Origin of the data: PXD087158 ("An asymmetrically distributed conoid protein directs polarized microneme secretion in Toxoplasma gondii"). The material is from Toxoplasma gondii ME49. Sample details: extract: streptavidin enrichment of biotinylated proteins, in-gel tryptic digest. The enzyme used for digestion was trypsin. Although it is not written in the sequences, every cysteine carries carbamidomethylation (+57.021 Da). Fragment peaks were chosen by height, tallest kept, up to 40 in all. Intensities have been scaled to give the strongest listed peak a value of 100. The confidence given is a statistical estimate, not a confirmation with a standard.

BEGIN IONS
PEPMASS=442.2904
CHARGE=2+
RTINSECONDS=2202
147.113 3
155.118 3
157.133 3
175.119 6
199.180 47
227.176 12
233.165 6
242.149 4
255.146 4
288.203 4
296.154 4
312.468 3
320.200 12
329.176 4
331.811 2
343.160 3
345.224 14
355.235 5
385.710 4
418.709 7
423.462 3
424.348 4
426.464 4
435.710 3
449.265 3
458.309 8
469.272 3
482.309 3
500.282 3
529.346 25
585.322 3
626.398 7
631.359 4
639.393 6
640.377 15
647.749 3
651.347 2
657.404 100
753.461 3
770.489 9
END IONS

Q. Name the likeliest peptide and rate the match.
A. IIQAIGLR
Posterior probability: 0.99

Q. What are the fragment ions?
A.
175.119  y1
199.180  a2
227.176  b2
242.149  int IQ
288.203  y2
345.224  y3
355.235  b3
458.309  y4
529.346  y5
640.377  y6-NH3
657.404  y6
753.461  y7-NH3
770.489  y7

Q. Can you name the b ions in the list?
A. b2 and b3.

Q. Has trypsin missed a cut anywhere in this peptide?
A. Zero.